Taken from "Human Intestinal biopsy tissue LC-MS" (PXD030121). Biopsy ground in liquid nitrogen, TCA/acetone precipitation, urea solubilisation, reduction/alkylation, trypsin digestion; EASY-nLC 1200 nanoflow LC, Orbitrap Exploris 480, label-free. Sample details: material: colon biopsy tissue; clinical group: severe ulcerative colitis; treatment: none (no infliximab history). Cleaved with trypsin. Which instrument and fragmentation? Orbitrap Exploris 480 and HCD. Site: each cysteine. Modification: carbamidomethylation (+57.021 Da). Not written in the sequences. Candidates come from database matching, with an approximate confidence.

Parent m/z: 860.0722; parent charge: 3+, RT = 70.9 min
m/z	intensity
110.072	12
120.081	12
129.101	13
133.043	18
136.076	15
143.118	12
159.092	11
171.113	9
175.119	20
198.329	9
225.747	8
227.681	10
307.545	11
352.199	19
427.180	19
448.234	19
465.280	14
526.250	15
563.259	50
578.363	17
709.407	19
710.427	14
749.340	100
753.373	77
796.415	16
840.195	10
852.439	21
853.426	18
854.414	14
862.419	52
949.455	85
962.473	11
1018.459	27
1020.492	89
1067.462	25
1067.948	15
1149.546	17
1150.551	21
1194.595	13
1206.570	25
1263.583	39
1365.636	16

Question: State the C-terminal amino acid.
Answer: Arginine (R)

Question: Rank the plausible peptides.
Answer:
#1 TLHILMSNSGCTGGEASLWDCIR | 99%

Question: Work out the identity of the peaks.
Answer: 110.07 imm H; 133.04 imm C(cam); 159.09 imm W; 175.12 y1; 352.20 b3; 448.23 y3; 465.28 b4; 563.26 y4; 578.36 b5; 709.41 b6; 749.34 y5; 862.42 y6; 949.46 y7; 1020.49 y8; 1149.55 y9; 1150.55 y9+i; 1206.57 y10; 1263.58 y11

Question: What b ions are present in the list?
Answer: b3, b4, b5 and b6.

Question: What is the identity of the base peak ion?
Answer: The peak at m/z 749.340 is y5: the last 5 residues (WDCIR), charge 1+.